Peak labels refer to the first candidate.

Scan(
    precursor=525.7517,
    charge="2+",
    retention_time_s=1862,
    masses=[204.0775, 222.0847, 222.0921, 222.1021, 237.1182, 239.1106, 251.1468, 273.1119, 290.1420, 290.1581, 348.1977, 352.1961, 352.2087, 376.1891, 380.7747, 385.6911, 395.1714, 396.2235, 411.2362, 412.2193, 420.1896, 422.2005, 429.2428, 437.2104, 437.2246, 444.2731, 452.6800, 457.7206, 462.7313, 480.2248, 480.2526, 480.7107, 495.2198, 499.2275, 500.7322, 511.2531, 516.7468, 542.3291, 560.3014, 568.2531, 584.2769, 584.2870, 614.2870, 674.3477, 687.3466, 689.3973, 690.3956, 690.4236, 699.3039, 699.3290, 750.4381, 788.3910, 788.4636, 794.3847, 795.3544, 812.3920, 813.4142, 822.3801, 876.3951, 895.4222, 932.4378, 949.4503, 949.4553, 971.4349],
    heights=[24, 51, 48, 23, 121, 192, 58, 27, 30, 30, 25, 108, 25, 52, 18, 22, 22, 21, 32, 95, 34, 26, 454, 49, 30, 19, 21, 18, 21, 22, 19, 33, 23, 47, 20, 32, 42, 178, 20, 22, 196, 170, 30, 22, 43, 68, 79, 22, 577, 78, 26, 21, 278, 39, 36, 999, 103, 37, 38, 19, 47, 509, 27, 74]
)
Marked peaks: y6 812.3920 | y5 699.3039 | y7 949.4503 | b2 239.1106 | y4 584.2870 | b3 352.1961 | internal-HL 251.1468 | y3 437.2104 | y7-NH3 932.4378 | parent-H2O^2 516.7468 | y6-H2O 794.3847 | b7 876.3951 | y6-NH3 795.3544 | y3-NH3 420.1896 | y2 290.1420 | b5 614.2870
Assignment: THLDFFDR
Probability: 0.99
Mass error: -4.0 ppm
Matched intensity: 52%
Backbone bonds with an ion: 7 of 7
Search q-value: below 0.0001
Protein match: Xaa-pro dipeptidyl-peptidase (CCNA_02237, A0A0H3CBJ5)
Precursor neutral mass: 1049.489 Da

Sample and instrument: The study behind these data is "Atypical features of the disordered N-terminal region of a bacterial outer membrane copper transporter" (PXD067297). The origin of the sample is Caulobacter vibrioides NA1000. Sample details: strain: NA1000; medium: PYE. Protein cleavage by trypsin. The measurements were made on timsTOF Pro.